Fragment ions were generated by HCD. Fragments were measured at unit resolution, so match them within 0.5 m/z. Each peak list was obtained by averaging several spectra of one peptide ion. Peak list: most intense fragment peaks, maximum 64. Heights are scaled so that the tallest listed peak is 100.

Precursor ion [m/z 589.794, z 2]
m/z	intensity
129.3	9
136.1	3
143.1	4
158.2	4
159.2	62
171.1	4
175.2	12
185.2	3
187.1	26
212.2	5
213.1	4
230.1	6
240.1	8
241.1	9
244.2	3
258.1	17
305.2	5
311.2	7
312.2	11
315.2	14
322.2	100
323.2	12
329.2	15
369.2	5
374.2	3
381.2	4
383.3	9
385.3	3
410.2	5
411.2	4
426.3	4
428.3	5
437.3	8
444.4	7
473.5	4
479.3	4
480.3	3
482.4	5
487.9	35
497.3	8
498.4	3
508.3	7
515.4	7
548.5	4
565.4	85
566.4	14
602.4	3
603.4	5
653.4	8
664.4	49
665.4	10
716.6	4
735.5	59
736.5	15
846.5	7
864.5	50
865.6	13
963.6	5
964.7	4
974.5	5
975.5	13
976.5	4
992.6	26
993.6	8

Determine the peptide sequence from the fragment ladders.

The precursor at m/z 589.794 with charge 2+ has a neutral mass of 1177.573 Da.

In the y series, reading runs from the C-terminus and begins at water plus a proton (19.018):
y1 175.2: +156.2 = R
y2 322.2: +147.0 = F
y3 437.3: +115.1 = D
y4 508.3: +71.0 = A
y5 565.4: +57.1 = G
y6 664.4: +99.0 = V
y7 735.5: +71.1 = A
y8 864.5: +129.0 = E
y9 992.6: +128.1 = K/Q
From the end of the y ladder to the whole peptide (MH+): 186.0 = a gap (could be W, or A + D, or E + G, or S + V, in either order)

b ions read from the N-terminal end; the starting point is a proton (1.007):
b(n) 187.1: +186.1 = a gap (could be W, or A + D, or E + G, or S + V, in either order)
b(n) 315.2: +128.1 = K/Q
b(n) 444.4: +129.2 = E
b(n) 515.4: +71.0 = A

Sequence with mass gaps: <gap 186.1>(K/Q)EAVGADFR.

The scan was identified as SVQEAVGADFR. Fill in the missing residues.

The gap of 186.1 is SV, calculated 186.100.
Whole peptide: calculated 1177.573 Da, measured 1177.573.

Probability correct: 0.99
Fragment ions: 175.2 -> y1 +R; 322.2 -> y2 +F; 437.3 -> y3 +D; 508.3 -> y4 +A; 565.4 -> y5 +G; 664.4 -> y6 +V; 735.5 -> y7 +A; 864.5 -> y8 +E; 992.6 -> y9 +Q; 187.1 -> b2 +SV; 315.2 -> b3 +Q; 444.4 -> b4 +E; 515.4 -> b5 +A; 158.2 -> y1-NH3; 305.2 -> y2-NH3; 846.5 -> y8-H2O; 974.5 -> y9-H2O; 975.5 -> y9-NH3; 487.9 -> y9-H2O++; 426.3 -> b4-H2O; 497.3 -> b5-H2O; 653.4 -> b7-H2O; 159.2 -> a2; 566.4 -> y5 isotope; 665.4 -> y6 isotope; 736.5 -> y7 isotope; 865.6 -> y8 isotope; 993.6 -> y9 isotope